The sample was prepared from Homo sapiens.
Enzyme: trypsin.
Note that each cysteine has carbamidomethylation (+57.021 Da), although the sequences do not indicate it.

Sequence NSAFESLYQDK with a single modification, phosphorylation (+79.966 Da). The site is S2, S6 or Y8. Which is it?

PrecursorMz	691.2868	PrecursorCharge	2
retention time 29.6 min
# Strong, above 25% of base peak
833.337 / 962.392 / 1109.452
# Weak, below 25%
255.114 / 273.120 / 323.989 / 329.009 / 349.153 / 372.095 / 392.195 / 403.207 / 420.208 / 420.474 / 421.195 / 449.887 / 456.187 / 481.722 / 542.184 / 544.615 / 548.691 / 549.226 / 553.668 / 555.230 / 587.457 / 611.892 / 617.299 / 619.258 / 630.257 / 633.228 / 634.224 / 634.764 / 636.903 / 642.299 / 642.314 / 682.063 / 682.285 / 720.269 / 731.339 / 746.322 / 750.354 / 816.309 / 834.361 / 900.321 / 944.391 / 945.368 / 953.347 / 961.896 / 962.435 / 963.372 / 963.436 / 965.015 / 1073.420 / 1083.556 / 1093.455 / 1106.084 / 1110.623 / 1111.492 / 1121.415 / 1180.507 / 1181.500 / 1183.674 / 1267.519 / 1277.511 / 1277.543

The site that agrees with y4 at 633.228 and y5 at 746.322 is Y8 and not S6. y6 at 833.337, y7 at 962.392 and y8 at 1109.452: consistent with Y8, not with S2. With the modification at Y8, the peptide reads NSAFESLY[Phospho]QDK.

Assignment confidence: 0.99
Ion assignments:
ion	m/z
b3-18	255.11
b3	273.12
internal-Y[Phospho]Q	372.10
b5	549.23
y8^2	555.23
y4	633.23
prec-98^2	642.30
prec-18^2	682.29
b7-18	731.34
y5	746.32
y6-17	816.31
y6	833.34
y7-18	944.39
y7-17	945.37
y7	962.39
y8	1109.45
y9	1180.51
y9+i	1181.50
y10	1267.52